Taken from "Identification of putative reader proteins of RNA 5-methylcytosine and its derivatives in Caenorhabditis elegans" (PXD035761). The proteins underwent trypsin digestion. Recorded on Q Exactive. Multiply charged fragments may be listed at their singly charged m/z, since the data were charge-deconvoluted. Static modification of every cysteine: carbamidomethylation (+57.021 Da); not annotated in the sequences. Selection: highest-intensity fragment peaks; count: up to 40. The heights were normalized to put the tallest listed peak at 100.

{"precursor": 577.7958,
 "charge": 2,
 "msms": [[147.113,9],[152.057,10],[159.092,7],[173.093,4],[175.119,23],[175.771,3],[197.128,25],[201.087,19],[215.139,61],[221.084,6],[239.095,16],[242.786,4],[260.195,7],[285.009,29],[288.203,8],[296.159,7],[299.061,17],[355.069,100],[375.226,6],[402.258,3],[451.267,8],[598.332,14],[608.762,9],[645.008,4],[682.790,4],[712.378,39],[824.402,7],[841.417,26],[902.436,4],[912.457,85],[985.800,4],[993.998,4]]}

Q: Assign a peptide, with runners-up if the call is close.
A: EIAENFYLR
Certainty: 99%

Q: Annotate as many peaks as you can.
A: 173.093: internal AE-CO | 175.119: y_1 | 201.087: internal AE | 215.139: a_2 | 288.203: y_2 | 296.159: b_3-H2O | 451.267: y_3 | 598.332: y_4 | 712.378: y_5 | 824.402: y_6-NH3 | 841.417: y_6 | 912.457: y_7

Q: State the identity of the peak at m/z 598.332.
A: For m/z 598.332, the assignment is y_4: the last 4 residues (FYLR), charge 1+.

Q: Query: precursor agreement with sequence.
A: The theoretical m/z is 577.7957, which gives an error of +0.2 ppm.